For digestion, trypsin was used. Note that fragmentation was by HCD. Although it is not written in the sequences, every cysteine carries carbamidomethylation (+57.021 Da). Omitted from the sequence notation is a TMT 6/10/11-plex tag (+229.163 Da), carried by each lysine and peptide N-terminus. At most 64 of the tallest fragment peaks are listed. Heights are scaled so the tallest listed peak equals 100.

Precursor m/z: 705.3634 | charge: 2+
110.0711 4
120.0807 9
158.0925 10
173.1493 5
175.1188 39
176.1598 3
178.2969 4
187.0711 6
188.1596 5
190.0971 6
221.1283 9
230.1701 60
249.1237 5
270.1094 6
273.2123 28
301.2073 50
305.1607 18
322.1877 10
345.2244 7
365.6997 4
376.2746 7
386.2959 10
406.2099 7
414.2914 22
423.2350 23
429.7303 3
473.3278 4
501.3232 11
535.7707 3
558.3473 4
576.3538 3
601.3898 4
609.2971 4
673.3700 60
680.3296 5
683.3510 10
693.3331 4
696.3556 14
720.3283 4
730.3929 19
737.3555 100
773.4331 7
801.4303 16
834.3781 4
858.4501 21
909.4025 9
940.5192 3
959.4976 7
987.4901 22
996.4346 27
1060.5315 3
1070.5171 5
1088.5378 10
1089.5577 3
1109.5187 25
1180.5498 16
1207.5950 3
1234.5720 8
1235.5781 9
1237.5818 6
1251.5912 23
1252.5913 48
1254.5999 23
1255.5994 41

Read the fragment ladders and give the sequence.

A neutral mass of 1408.712 Da follows from the precursor at m/z 705.3634 with charge 2+.

y ions in order from the C-terminus, measured from water plus a proton (19.018):
y1 175.1188: +156.1010 = R
y2 322.1877: +147.0689 = F
y3 423.2350: +101.0473 = T
y? 609.2971: +186.0621 = a gap consistent with W, or A + D, or E + G
y? 680.3296: +71.0325 = A
y? 737.3555: +57.0259 = G
y? 909.4025: +172.0470 = a gap consistent with D + G
y? 996.4346: +87.0321 = S
y? 1109.5187: +113.0841 = L/I
The whole peptide (MH+) lies 300.20 above the last y ion, matching A with the terminal +229.16

The b ladder begins at 1.007 (a proton) and is read from the N-terminus:
b1 301.2073: +300.2000 = A with the terminal +229.16
b2 414.2914: +113.0841 = L/I
b3 501.3232: +87.0318 = S
b4 558.3473: +57.0241 = G
b5 673.3700: +115.0227 = D
b6 730.3929: +57.0229 = G
b7 801.4303: +71.0374 = A
b8 858.4501: +57.0198 = G
b9 987.4901: +129.0400 = E
b10 1088.5378: +101.0477 = T
The whole peptide (MH+ - H2O) lies 303.17 above the last b ion, matching a gap consistent with F + R

Sequence matched: ALSGDGAGETFR (theoretical mass 1408.715 Da). The masses do not tell L from I, so that choice is not read from the ladders.

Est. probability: 99%
Identified fragments:
mz,ion
120.0807,Imm-F
158.0925,y(1)-17
175.1188,y(1)
187.0711,int GE
221.1283,int TF-28
230.1701,cleaved tag
249.1237,int TF
273.2123,a(1)
301.2073,b(1)
305.1607,y(2)-17
322.1877,y(2)
386.2959,a(2)
406.2099,y(3)-17
414.2914,b(2)
423.2350,y(3)
473.3278,a(3)
501.3232,b(3)
558.3473,b(4)
609.2971,y(5)
673.3700,b(5)
680.3296,y(6)
696.3556,p-18^2+
720.3283,y(7)-17
730.3929,b(6)
737.3555,y(7)
773.4331,a(7)
801.4303,b(7)
834.3781,y(8)-18
858.4501,b(8)
909.4025,y(9)
959.4976,a(9)
987.4901,b(9)
996.4346,y(10)
1070.5171,b(10)-18
1088.5378,b(10)
1109.5187,y(11)